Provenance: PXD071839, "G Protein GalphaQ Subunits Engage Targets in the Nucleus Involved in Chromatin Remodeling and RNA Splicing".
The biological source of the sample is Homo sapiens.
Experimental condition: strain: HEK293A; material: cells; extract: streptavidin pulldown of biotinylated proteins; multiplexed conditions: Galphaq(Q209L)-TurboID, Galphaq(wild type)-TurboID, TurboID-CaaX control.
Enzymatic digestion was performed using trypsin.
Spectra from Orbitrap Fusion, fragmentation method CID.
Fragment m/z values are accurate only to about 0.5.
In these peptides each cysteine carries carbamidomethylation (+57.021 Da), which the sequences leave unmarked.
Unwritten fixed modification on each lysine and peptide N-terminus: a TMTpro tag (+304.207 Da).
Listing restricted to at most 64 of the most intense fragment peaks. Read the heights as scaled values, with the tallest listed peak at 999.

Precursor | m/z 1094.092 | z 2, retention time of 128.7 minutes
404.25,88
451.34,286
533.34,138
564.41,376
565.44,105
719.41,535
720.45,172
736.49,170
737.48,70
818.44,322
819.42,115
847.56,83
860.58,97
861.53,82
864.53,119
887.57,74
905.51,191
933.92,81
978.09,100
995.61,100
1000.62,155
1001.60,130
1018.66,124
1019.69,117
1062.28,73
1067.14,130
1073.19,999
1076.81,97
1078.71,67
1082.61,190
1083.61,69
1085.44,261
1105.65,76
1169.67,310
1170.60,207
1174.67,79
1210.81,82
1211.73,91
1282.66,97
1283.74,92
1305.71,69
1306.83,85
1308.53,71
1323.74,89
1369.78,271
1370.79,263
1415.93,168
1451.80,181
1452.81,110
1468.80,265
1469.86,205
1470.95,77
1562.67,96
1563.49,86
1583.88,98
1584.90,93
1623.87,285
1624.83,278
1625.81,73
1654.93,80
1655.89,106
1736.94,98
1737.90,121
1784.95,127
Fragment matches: [(404.25, "b1+"), (451.34, "y1+"), (533.34, "b2+"), (564.41, "y2+"), (565.44, "y2+ isotope"), (719.41, "b4+"), (720.45, "b4+ isotope"), (736.49, "y4+"), (737.48, "y4+ isotope"), (818.44, "b5+"), (819.42, "b5+ isotope"), (847.56, "y5-NH3+"), (864.53, "y5+"), (887.57, "b6-H2O+"), (905.51, "b6+"), (995.61, "y6+"), (1000.62, "b7-H2O+"), (1018.66, "b7+"), (1082.61, "y7+"), (1083.61, "y7+ isotope"), (1085.44, "parent-H2O++"), (1105.65, "b8+"), (1169.67, "y8+"), (1170.60, "y8+ isotope"), (1174.67, "b9-H2O+"), (1282.66, "y9+"), (1283.74, "y9+ isotope"), (1305.71, "b10-H2O+"), (1323.74, "b10+"), (1369.78, "y10+"), (1370.79, "y10+ isotope"), (1451.80, "b11+"), (1452.81, "b11+ isotope"), (1468.80, "y11+"), (1469.86, "y11+ isotope"), (1583.88, "y12+"), (1584.90, "y12+ isotope"), (1623.87, "b13+"), (1624.83, "b13+ isotope"), (1654.93, "y13+"), (1736.94, "b14+"), (1737.90, "b14+ isotope")]
Possible sequences:
* VEADVSLSSMQGDLK - 0.99
Modified residues: only the fixed ones
Molecular formula: C81[13C]14H161N19[15N]4O32S
Calculated mass: 2186.1750 Da
Explained intensity: 70%
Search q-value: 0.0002
Source protein: Protein AHNAK2 (AHNAK2, Q8IVF2)